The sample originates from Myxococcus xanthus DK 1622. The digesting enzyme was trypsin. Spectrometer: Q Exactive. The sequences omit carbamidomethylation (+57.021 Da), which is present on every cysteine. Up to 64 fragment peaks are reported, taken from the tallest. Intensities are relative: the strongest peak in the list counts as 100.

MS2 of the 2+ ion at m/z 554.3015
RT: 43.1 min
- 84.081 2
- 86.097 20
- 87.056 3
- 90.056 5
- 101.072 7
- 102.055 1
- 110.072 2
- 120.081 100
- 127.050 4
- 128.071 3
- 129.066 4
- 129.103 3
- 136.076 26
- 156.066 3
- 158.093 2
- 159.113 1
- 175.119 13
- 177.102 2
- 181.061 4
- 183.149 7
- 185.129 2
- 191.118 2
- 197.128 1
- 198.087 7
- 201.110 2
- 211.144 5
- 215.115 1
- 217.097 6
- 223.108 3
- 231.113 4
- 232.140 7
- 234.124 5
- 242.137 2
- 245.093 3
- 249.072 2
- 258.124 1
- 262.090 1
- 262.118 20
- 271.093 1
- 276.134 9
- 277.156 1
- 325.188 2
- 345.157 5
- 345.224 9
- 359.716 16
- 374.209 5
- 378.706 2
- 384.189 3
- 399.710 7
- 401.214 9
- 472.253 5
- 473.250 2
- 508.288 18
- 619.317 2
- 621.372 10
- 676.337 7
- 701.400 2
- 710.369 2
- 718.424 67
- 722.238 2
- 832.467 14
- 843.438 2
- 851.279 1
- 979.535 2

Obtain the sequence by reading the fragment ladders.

The neutral mass is 1106.588 Da for the 2+ precursor at m/z 554.3015.

y ions, from the C-terminus, starting at water plus a proton (19.018):
y1 175.119: +156.101 = R
y2 232.140: +57.021 = G
y3 345.224: +113.084 = L/I
y4 508.288: +163.064 = Y
y5 621.372: +113.084 = L/I
y6 718.424: +97.052 = P
y7 832.467: +114.043 = N
y8 979.535: +147.068 = F
From the last y ion to the intact peptide (MH+): 128.06 = a gap consistent with Q, or A + G

b ladder, read from the N-terminal end, beginning with a proton (1.007):
b(n) 129.066: +128.059 = a gap consistent with Q, or A + G
b(n) 276.134: +147.068 = F

These steps get as far as [128.059 Da]FNPLYLGR, leaving the gaps open. L is written for L/I.

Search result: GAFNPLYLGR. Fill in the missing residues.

GA accounts for the 128.059 gap (calc. 128.059).
Whole peptide: calculated 1106.587 Da, measured 1106.588.

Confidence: 99%
Assignments: Imm-L/I 86.097 | Imm-N 87.056 | a2 101.072 | Imm-F 120.081 | b2 129.066 | Imm-Y 136.076 | y1-NH3 158.093 | y1 175.119 | internal PL-CO 183.149 | internal PL 211.144 | y2-NH3 215.115 | y2 232.140 | internal FN-CO 234.124 | b3-H2O 258.124 | internal FN 262.118 | b3 276.134 | internal LY 277.156 | internal NPL 325.188 | y3 345.224 | y6++ 359.716 | internal PLY 374.209 | internal FNPL 472.253 | y4 508.288 | y5 621.372 | y6-NH3 701.400 | y6 718.424 | y7 832.467 | y8 979.535